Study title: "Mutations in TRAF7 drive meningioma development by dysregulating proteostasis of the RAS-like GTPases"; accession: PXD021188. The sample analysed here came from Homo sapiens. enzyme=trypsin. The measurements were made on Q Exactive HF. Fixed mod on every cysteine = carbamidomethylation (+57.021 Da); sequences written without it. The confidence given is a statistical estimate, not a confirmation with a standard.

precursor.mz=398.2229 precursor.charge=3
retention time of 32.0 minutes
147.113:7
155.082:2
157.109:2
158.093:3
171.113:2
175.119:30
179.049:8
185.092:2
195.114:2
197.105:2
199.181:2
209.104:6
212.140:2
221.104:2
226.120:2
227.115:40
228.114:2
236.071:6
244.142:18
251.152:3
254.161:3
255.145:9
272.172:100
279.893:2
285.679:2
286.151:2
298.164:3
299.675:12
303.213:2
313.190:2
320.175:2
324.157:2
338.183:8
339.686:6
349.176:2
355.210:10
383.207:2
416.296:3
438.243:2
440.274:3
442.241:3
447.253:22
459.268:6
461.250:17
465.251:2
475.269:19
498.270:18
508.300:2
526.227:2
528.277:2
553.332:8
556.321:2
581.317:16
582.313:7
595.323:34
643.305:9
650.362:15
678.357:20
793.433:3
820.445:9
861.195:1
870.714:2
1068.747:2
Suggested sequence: RSFSISPSRR [75%]; or anything else [25%]
Precursor neutral mass: 1191.647 Da
Annotation: y1-H2O 157.109, y1-NH3 158.093, y1 175.119, b2-NH3 227.115, b2 244.142, b6(2+) 339.686, y8(2+) 475.269, y4-NH3 498.270, a6 650.362, b6 678.357